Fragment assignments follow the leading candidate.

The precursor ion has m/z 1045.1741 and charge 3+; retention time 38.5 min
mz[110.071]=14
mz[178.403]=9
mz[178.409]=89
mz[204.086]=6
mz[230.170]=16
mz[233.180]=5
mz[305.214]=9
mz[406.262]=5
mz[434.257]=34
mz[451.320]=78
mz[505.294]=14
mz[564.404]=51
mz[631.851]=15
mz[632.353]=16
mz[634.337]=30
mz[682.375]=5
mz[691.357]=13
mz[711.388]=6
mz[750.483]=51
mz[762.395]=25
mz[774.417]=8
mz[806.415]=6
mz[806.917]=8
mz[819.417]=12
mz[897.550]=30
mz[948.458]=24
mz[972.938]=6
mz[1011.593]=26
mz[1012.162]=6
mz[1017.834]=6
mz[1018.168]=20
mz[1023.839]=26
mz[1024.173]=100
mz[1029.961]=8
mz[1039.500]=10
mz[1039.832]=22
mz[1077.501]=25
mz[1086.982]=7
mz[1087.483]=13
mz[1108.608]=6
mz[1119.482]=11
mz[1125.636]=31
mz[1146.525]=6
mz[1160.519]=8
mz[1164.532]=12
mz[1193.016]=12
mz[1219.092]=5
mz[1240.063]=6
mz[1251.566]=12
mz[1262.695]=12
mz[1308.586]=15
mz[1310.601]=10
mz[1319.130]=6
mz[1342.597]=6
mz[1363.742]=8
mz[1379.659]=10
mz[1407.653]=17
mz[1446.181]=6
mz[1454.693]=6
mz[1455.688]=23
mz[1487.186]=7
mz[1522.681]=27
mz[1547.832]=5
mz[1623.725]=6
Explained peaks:
* 451.32 = y1 +K(tmtpro)
* 564.40 = y2 +L
* 750.48 = y3 +W
* 897.55 = y4 +F
* 1011.59 = y5 +N
* 1125.64 = y6 +N
* 1262.70 = y7 +H
* 631.85 = y7²⁺
* 1363.74 = y8 +T
* 682.38 = y8²⁺
* 806.42 = y10²⁺ +TM(ox)
* 434.26 = b1 +(tmtpro)-E
* 505.29 = b2 +A
* 634.34 = b3 +E
* 691.36 = b4 +G
* 762.40 = b5 +A
* 819.42 = b6 +G
* 948.46 = b7 +E
* 1077.50 = b8 +E
* 1164.53 = b9 +S
* 1251.57 = b10 +S
* 1308.59 = b11 +G
* 1407.65 = b12 +V
* 1522.68 = b13 +D
* 1623.73 = b14 +T
* 1108.61 = y6-NH3
* 1547.83 = y10-CH4SO
* 774.42 = y10-CH4SO²⁺
* 1146.53 = b9-H2O
* 406.26 = a1
* 1379.66 = a12
* 1023.84 = p-CH4SO³⁺
* 1039.50 = p-NH3³⁺
* 110.07 = immonium H
* 305.21 = cleaved tag
* 632.35 = y7²⁺ 13C
* 806.92 = y10²⁺ 13C
* 1039.83 = p-NH3³⁺ 13C
Proposed sequence: (tmtpro)-EAEGAGEESSGVDTM(ox)THNNFWLK(tmtpro)
ID confidence: confident, 99%
Theoretical neutral mass: 3132.4955 Da | Share of listed intensity explained: 64% | Protein: Sorting nexin-4 (SNX4, O95219) | Location: 34-56 | Order not fixed by the main ion series: none

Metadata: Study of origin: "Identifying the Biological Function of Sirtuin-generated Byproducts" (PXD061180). Derived from Homo sapiens. Sample conditions: strain: HCT116; material: cell lysate; extract: soluble fraction after 48-58 °C heat gradient; multiplexed treatments: water control, O-acetyl-ADP-ribose, ADP-ribose, nicotinamide, NAD, AMP (1 mM each). Proteins were digested with trypsin. Spectra were recorded on Orbitrap Fusion Lumos using HCD fragmentation.